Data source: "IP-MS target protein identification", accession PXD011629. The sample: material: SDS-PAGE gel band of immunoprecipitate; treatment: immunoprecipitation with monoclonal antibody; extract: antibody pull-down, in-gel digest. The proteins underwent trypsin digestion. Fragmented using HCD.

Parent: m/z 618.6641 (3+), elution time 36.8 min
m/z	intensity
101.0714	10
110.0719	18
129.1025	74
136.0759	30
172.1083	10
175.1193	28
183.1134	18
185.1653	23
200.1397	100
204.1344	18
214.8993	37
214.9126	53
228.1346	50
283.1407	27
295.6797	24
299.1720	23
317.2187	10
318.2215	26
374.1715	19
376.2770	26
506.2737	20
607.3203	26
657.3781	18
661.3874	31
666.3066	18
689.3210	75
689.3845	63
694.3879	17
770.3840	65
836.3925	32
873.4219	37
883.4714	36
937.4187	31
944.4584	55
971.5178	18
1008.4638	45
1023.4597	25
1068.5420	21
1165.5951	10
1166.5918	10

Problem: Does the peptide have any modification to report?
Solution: Negative.

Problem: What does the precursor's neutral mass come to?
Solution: The expression (m/z − 1.00728) × 3 evaluates to 1852.970 Da.

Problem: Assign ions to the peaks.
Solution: {"Q immonium": 101.0714, "H immonium": 110.0719, "Y immonium": 136.0759, "y(3) 2+": 172.1083, "y(1)": 175.1193, "int. PGQ": 283.1407, "int. GQL": 299.1720, "y(4)": 506.2737, "y(5)": 607.3203, "a(7)": 661.3874, "b(7)": 689.3845, "y(6)": 770.3840, "y(7)": 883.4714, "b(10)": 971.5178, "y(9)": 1068.5420, "y(10)": 1165.5951, "y(10) isotope": 1166.5918}

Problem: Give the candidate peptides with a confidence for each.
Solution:
1) HRGPGLAPGQLYTYPAR	high
2) HRGPGLAPGQIYTYPAR	very low
Mass alone cannot separate the I and L versions.

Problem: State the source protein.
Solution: Zinc finger protein DPF3 (DPF3, Q92784, Homo sapiens), residues 61 to 77 (shared; other genes: 1).